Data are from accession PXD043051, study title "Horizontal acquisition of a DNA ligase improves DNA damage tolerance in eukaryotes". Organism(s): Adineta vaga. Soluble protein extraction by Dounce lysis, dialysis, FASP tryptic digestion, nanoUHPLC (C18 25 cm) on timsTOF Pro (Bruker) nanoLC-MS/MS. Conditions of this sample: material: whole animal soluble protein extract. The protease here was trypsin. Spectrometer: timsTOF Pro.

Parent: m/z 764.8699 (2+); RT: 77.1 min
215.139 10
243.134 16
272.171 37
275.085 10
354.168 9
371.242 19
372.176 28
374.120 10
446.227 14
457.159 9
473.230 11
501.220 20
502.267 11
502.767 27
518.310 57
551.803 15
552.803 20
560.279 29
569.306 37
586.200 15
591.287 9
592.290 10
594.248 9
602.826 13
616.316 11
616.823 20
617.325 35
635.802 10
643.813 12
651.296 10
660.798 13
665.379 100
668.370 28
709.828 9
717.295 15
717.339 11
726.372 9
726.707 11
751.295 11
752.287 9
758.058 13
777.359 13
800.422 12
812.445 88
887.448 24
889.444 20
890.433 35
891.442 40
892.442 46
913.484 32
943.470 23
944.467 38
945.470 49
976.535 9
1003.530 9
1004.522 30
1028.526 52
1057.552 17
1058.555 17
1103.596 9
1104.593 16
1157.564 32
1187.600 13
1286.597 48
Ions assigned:
* 665.379 = y(5)
* 812.445 = y(6)
* 518.310 = y(4)
* 1028.526 = y(8)
* 1286.597 = y(10)
* 272.171 = y(2)
* 1157.564 = y(9)
* 913.484 = y(7)
* 372.176 = b(3)
* 501.220 = b(4)
* 371.242 = y(3)
* 243.134 = b(2)
* 717.295 = b(6)
* 643.813 = y(10)²⁺
* 215.139 = a(2)
* 374.120 = internal EED
* 354.168 = b(3)-H2O
Match: LEEEDTFFFVPR (prob. 99%)
Share of listed intensity explained: 41%
Bonds covered: 9 of 11
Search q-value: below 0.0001
Order not fixed by the main ion series: L1-E2, P11-R12